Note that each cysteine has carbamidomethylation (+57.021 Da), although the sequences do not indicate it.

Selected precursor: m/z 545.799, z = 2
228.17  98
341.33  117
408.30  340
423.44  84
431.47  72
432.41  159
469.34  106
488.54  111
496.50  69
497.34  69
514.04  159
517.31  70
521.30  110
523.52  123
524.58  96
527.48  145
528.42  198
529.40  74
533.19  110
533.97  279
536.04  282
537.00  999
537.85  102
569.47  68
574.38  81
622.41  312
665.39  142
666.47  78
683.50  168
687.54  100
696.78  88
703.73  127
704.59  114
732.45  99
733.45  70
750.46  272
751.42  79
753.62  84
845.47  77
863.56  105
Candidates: {"GGILQTLNM(ox)K": "99%"}
Mods: oxidation on M9; Measured neutral mass: 1089.583 Da
Fragment matches:
- 408.30: y3
- 521.30: y4
- 622.41: y5
- 750.46: y6
- 863.56: y7
- 432.41: y7^2+
- 517.31: y9^2+
- 228.17: b3
- 341.33: b4
- 469.34: b5
- 683.50: b7
- 732.45: y6-H2O
- 845.47: y7-H2O
- 665.39: b7-H2O
- 537.00: precursor-H2O^2+
- 751.42: y6 13C

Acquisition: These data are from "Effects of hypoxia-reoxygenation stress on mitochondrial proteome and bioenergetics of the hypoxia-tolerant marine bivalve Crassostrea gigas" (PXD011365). Material from Magallana gigas was analysed. Sample details: material: gill mitochondria; extract: phosphoprotein-enriched mitochondrial proteins. For digestion, trypsin was used. Fragment tolerance: 0.5 m/z.